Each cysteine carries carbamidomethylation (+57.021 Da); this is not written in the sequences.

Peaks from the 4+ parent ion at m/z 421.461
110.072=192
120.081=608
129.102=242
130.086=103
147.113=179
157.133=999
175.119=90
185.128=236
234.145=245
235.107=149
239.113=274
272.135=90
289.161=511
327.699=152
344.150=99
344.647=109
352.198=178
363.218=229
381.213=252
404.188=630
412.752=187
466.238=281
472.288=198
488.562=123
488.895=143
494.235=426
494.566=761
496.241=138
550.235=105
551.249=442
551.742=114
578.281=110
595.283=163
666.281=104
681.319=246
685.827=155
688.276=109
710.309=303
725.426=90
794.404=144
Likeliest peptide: AIQGGTSHHLGQN[Deamidated]FSK
Conf.: probable
Molecular formula: C72H111N23O24; Calculated mass: 1681.8172 Da; Share of listed intensity explained: 45%; Bonds covered: 10 of 15; Protein match: Bifunctional glutamate/proline--tRNA ligase (EPRS1, P07814); Protein positions: 1235-1250; Protein's organism: Homo sapiens; Stretches of unproven order: A1-I2, G4-T6, S7-H8, G11-Q12
Annotated peaks:
* 147.11 = y1
* 234.15 = y2
* 381.21 = y3
* 496.24 = y4
* 681.32 = y6
* 794.40 = y7
* 466.24 = y8 2+
* 578.28 = y10 2+
* 685.83 = y13 2+
* 185.13 = b2
* 129.10 = y1-H2O
* 130.09 = y1-NH3
* 352.20 = b4-H2O
* 157.13 = a2
* 235.11 = FS internal
* 110.07 = Imm-H
* 120.08 = Imm-F

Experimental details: The origin of the sample is Homo sapiens. Proteins were digested with trypsin. Fragmentation type: HCD.